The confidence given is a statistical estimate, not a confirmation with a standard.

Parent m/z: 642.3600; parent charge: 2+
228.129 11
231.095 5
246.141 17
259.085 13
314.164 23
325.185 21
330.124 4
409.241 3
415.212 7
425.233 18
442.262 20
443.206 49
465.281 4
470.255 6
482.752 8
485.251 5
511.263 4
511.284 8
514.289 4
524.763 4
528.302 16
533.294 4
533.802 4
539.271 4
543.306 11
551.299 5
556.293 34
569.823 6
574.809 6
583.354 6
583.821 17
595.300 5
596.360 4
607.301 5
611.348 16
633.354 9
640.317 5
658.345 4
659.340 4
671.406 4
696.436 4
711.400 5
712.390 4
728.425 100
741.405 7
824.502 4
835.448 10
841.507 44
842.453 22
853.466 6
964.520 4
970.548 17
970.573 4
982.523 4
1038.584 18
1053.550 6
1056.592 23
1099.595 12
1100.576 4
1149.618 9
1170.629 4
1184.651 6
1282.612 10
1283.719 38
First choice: IAEEIGKTPVQV 99%
PTMs: none; Intensity explained: 67%; Backbone bonds with an ion: 11 of 11; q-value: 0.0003; Specificity: one end was not made by the enzyme
Interpreted peaks: 246.141 = y(2), 314.164 = b(3), 325.185 = internal PVQ, 330.124 = internal AEE, 415.212 = a(4), 425.233 = y(4)-NH3, 442.262 = y(4), 443.206 = b(4), 470.255 = b(9)^2, 511.284 = b(10)-NH3^2, 528.302 = a(5), 543.306 = y(5), 556.293 = b(5), 574.809 = b(11)-H2O^2, 583.821 = b(11)^2, 595.300 = b(6)-H2O, 633.354 = precursor-H2O^2, 671.406 = y(6), 711.400 = y(7)-NH3, 728.425 = y(7), 741.405 = b(7), 841.507 = y(8), 842.453 = b(8), 970.548 = y(9), 1038.584 = b(10), 1099.595 = y(10), 1149.618 = b(11)-NH3, 1170.629 = y(11)

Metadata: Proteolytic enzyme: trypsin.